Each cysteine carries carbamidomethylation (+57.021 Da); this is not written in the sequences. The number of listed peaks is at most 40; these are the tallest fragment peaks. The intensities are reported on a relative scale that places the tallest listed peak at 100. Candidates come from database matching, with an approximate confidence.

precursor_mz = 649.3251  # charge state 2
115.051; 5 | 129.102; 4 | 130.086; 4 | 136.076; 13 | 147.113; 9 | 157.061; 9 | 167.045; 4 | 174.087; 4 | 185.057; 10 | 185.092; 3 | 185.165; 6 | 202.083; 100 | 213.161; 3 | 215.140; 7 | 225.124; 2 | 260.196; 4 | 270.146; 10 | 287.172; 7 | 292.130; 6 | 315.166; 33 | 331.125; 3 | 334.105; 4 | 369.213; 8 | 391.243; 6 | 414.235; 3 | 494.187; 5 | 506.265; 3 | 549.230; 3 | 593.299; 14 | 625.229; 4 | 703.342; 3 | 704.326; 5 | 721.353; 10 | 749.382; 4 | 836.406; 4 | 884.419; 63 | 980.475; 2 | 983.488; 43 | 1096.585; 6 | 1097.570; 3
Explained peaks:
| m/z | ion |
|---|---|
| 147.113 | y1 |
| 260.196 | y2 |
| 506.265 | y4 |
| 593.299 | y5 |
| 721.353 | y6 |
| 884.419 | y7 |
| 983.488 | y8 |
| 202.083 | b2 |
| 315.166 | b3 |
| 414.235 | b4 |
| 129.102 | y1-H2O |
| 130.086 | y1-NH3 |
| 703.342 | y6-H2O |
| 704.326 | y6-NH3 |
| 185.057 | b2-NH3 |
| 174.087 | a2 |
| 287.172 | a3 |
| 185.165 | int. IV-CO |
| 213.161 | int. IV |
| 292.130 | int. YQ |
| 331.125 | int. QSD |
| 334.105 | int. SDM |
| 494.187 | int. YQSD |
| 136.076 | imm. Y |
Rank 1: SNIVYQSDMIK
How sure: very high, 99%
Mods: none; Theoretical neutral mass: 1296.6384 Da; Precursor error: -2.1 ppm; Intensity explained: 82%; Bonds covered: 8 of 10; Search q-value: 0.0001; Neutral mass: 1296.636 Da; Stretches of unproven order: S1-N2, D8-M9

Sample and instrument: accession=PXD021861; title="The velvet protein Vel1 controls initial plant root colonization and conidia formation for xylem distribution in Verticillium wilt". The material is from Verticillium dahliae JR2. Mycelium grown 72 h in potato dextrose medium; lysate GFP-Trap pull-down, glycine elution, chloroform-methanol precipitation, RapiGest, trypsin digestion, StageTip cleanup; nanoLC on PepMap C18 50 cm column, Q Exactive HF, HCD, label-free quantification. Sample details: strain: JR2; material: mycelium; medium: potato dextrose medium; time: 72 h growth; extract: GFP-Trap affinity pull-down. The digesting enzyme was trypsin. The data come from Q Exactive HF. Fragment m/z values are singly charged equivalents where a charge could be assigned, and as recorded otherwise.